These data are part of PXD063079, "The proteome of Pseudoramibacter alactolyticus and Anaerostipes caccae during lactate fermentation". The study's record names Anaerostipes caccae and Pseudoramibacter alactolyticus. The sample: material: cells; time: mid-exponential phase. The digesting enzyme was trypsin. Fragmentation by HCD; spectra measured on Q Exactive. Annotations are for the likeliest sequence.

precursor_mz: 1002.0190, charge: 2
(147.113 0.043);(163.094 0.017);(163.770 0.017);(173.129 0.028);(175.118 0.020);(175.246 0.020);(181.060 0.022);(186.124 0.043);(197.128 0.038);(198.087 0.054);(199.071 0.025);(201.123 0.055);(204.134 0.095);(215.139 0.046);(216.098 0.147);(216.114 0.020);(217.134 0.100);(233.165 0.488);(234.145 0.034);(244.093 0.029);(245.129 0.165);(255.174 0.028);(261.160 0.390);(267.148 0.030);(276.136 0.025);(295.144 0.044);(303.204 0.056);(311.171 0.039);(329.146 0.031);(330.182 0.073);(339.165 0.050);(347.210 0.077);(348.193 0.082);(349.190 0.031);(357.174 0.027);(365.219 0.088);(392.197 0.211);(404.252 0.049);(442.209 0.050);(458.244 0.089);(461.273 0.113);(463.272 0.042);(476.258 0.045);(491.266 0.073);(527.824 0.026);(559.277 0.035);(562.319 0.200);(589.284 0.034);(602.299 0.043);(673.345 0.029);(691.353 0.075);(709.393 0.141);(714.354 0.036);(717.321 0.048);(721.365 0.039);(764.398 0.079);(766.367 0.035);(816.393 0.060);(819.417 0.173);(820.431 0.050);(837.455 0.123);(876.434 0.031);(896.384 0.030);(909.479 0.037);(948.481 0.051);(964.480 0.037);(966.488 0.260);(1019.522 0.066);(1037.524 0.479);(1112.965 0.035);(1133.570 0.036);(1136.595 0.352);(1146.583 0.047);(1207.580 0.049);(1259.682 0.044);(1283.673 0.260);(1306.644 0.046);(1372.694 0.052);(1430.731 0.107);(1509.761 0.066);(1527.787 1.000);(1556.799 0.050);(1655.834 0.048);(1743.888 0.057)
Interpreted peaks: 147.113 is y1 +K, 204.134 is y2 +G, 303.204 is y3 +V, 404.252 is y4 +T, 461.273 is y5 +G, 562.319 is y6 +T, 709.393 is y7 +F, 837.455 is y8 +Q, 966.488 is y9 +E, 1037.524 is y10 +A, 1136.595 is y11 +V, 1283.673 is y12 +F, 1430.731 is y13 +F, 1527.787 is y14 +P, 764.398 is y14 2+, 1655.834 is y15 +Q, 261.160 is b2 +FL, 348.193 is b3 +S, 476.258 is b4 +Q, 186.124 is y2-H2O, 820.431 is y8-NH3, 1509.761 is y14-H2O, 819.417 is y15-H2O 2+, 330.182 is b3-H2O, 458.244 is b4-H2O, 1019.522 is b9-H2O, 233.165 is a2, 173.129 is int. LS-CO, 198.087 is int. SQ-H2O, 201.123 is int. LS, 216.098 is int. SQ, 217.134 is int. PF-CO, 245.129 is int. PF, 267.148 is int. FF-CO, 276.136 is int. QF, 295.144 is int. FF, 329.146 is int. AEQ, 392.197 is int. PFF, 491.266 is int. PFFV
Proposed peptides:
  FLSQPFFVAEQFTGTVGK, confident, 99%
Modifications: none
Elemental formula: C96H139N21O26
Theoretical neutral mass: 2002.0200 Da
Precursor error: +1.7 ppm
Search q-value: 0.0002
From protein: ATP synthase subunit beta (atpD, B0MFM5)
Protein positions: 405-422
Protein's organism: Anaerostipes caccae